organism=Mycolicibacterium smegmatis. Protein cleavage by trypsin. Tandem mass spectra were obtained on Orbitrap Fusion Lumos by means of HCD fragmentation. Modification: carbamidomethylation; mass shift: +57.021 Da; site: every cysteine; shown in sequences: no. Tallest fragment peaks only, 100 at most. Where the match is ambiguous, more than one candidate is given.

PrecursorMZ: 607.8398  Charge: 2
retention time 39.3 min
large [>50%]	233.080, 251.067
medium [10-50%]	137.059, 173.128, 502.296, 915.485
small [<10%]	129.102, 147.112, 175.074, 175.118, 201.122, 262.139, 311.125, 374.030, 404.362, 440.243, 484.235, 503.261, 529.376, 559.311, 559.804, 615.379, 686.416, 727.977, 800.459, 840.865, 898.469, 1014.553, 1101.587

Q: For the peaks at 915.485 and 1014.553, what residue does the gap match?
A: Observed difference: 99.068. Matching residue: valine (V). Residue mass: 99.068.

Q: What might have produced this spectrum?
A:
  LSVDNAIANAVK (prob. 99%)

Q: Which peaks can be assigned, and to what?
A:
  129.102 y1-H2O
  147.112 y1
  173.128 a2
  201.122 b2
  502.296 y5
  615.379 y6
  686.416 y7
  800.459 y8
  915.485 y9
  1014.553 y10
  1101.587 y11

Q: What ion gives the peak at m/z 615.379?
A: For m/z 615.379, the assignment is y6: the last 6 residues (IANAVK), charge 1+.

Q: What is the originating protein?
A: histidine kinase (MSMEG_5663, A0R408), residues 345 to 356.

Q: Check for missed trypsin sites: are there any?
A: Missed cleavages: none.